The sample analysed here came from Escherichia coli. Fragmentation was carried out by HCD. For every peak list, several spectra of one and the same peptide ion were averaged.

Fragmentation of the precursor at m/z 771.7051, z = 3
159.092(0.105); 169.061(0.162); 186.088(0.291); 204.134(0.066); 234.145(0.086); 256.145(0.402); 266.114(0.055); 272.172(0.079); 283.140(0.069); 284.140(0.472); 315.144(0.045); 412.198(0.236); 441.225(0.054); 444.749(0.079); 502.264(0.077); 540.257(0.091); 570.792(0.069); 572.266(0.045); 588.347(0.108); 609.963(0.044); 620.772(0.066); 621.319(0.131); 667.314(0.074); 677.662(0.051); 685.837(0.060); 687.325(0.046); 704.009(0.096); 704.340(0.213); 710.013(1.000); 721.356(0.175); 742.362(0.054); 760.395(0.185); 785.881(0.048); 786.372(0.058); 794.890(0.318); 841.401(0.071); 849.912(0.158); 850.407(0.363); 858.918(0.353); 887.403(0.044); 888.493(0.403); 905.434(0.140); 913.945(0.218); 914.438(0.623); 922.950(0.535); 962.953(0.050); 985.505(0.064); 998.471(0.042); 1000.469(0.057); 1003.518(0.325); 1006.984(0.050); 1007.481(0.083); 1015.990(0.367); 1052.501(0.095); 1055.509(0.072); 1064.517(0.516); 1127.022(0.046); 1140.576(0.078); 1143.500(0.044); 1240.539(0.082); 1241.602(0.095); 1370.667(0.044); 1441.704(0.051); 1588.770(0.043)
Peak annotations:
y18+++: 710.013
y16-NH3++: 914.438
y16++: 922.950
y18++: 1064.517
int PW: 284.140
y8+: 888.493
int PW-CO: 256.145
y17++: 1015.990
y15-NH3++: 850.407
y15++: 858.918
y9+: 1003.518
y14++: 794.890
b2+: 186.088
int PWQ: 412.198
y16-H2O++: 913.945
y7+: 760.395
y13++: 721.356
b2-NH3+: 169.061
y15-H2O++: 849.912
y11++: 621.319
y5+: 588.347
imm W: 159.092
int PWQQ: 540.257
y17-NH3++: 1007.481
y8++: 444.749
y10+: 1140.576
y9++: 502.264
y10++: 570.792
b3+: 283.140
y2+: 204.134
y9-H2O+: 985.505
y12++: 685.837
y14-NH3++: 786.372
b3-NH3+: 266.114
y17+++: 677.662
y13+: 1441.704
y17-H2O++: 1006.984
y14-H2O++: 785.881
int PWQQF: 687.325
int WQ: 315.144
y12+: 1370.667
y14+: 1588.770
Best match: ANPWQQFAETHN[Deamidated]KGDRVEGK
Estimated confidence: very high, 99%
Competing matches: none close
PTMs: deamidation on N12 | Elemental formula: C100H149N31O33 | Explained intensity: 84% | Bond coverage: 14 of 19 | Stretches of unproven order: A1-N2, G14-D15, R16-E18, G19-K20